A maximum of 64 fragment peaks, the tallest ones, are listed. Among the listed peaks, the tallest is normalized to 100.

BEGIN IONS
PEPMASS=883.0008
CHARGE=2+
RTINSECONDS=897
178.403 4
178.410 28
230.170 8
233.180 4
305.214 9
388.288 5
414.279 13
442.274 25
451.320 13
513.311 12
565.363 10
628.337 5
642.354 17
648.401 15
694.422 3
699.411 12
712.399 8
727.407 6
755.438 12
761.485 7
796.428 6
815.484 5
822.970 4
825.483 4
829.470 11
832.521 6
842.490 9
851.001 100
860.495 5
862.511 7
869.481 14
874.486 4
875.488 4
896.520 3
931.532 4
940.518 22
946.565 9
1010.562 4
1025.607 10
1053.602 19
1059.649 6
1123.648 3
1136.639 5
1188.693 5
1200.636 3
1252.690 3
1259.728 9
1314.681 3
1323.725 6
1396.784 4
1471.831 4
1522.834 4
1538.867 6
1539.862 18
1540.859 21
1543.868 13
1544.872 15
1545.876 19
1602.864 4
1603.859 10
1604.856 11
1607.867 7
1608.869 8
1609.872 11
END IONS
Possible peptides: {"[+304.2071]-HAELNAIM[+15.9949]NK[+304.2071]": "99%"}
Modifications: a TMTpro tag on the N-terminus, oxidation on M8 and a TMTpro tag on K10
Calculated monoisotopic mass: 1763.9849 Da
Bonds covered: 9 of 9
Source protein: Deoxycytidylate deaminase (DCTD, P32321)
Location: 84-93
Protein's organism: Homo sapiens
Cleavage: one end was not made by the enzyme
Residues the ladder does not order: none
Peak identities:
305.214	tag ion
414.279	a1
442.274	b1
451.320	y1
513.311	b2
565.363	y2
642.354	b3
648.401	y3-CH4SO
712.399	y3
755.438	b4
761.485	y4-CH4SO
825.483	y4
832.521	y5-CH4SO
851.001	parent-CH4SO++
869.481	b5
874.486	parent-NH3++
896.520	y5
940.518	b6
946.565	y6-CH4SO
1010.562	y6
1025.607	a7
1053.602	b7
1059.649	y7-CH4SO
1123.648	y7
1136.639	b8-CH4SO
1188.693	y8-CH4SO
1200.636	b8
1252.690	y8
1259.728	y9-CH4SO
1314.681	b9
1323.725	y9

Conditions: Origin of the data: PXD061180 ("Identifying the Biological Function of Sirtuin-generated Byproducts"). Sample: Homo sapiens. Recorded for this sample: strain: HCT116; material: cell lysate; extract: soluble fraction after 48-58 °C heat gradient; multiplexed treatments: water control, O-acetyl-ADP-ribose, ADP-ribose, nicotinamide, NAD, AMP (1 mM each). Enzyme: trypsin. How were the spectra acquired? On Orbitrap Fusion Lumos, using HCD.